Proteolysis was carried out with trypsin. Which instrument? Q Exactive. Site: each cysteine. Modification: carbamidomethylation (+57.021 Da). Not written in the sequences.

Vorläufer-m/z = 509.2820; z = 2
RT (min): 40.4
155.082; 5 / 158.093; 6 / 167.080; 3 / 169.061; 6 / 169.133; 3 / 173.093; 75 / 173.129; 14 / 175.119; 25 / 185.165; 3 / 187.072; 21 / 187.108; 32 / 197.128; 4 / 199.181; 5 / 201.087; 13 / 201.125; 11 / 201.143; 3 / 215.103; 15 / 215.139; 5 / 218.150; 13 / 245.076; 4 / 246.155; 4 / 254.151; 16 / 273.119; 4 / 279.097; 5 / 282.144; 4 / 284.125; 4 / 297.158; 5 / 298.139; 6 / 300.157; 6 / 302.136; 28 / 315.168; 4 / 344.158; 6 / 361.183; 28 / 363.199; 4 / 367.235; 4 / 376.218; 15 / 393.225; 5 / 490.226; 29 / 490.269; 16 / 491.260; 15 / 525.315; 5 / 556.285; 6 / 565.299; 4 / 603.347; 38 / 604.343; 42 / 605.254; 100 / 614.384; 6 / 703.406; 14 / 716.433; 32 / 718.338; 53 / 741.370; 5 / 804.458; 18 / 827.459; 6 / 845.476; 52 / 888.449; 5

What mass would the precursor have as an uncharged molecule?
Mass (neutral) 1016.549 Da, computed as (m/z − 1.00728) × 2.

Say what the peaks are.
{"155.082": "b2-H2O+", "173.093": "b2+", "201.125": "y2-NH3+", "218.150": "y2+", "273.119": "internal NSA", "284.125": "b3-H2O+", "297.158": "internal LNS-H2O", "302.136": "b3+", "315.168": "internal LNS", "344.158": "internal NSAA", "376.218": "y4+", "490.269": "y5+", "603.347": "y6+", "716.433": "y7+", "827.459": "y8-H2O+", "845.476": "y8+"}

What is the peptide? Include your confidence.
1) TAELLNSAAK: high